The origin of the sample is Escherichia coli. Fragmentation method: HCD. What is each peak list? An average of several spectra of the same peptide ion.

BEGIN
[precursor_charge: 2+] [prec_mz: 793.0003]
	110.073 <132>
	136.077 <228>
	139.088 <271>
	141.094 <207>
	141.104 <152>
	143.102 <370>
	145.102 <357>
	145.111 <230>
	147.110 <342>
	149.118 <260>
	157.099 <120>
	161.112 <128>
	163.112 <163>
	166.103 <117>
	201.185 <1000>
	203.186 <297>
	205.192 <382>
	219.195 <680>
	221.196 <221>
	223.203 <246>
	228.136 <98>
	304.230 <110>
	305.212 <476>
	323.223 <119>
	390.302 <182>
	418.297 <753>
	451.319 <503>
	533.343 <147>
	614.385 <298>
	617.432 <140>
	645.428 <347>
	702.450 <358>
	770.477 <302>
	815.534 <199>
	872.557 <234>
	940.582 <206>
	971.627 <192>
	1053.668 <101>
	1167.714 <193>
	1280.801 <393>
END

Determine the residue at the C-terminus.
Lysine, i.e. K.

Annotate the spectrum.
{"y1": 451.319, "y2": 614.385, "y4": 770.477, "y6": 940.582, "y7": 1053.668, "y8": 1167.714, "b1": 418.297, "b3": 645.428, "b4": 702.450, "b5": 815.534, "b6": 872.557, "b7": 971.627, "a1": 390.302, "a3": 617.432, "int GIG": 228.136, "imm(Y)": 136.077, "cleaved tag": 305.212}

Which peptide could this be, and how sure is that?
[+304.2054]-INLGIGVYK[+304.2054]
Match confidence: 99%

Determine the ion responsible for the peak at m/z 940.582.
The m/z 940.582 peak is y6, meaning the last 6 residues (GIGVYK), charge 1+.

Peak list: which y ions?
y1, y2, y4, y6, y7 and y8.

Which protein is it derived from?
Aspartate aminotransferase (aspC, P00509), residues 29 to 37.

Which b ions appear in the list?
b1, b3, b4, b5, b6 and b7.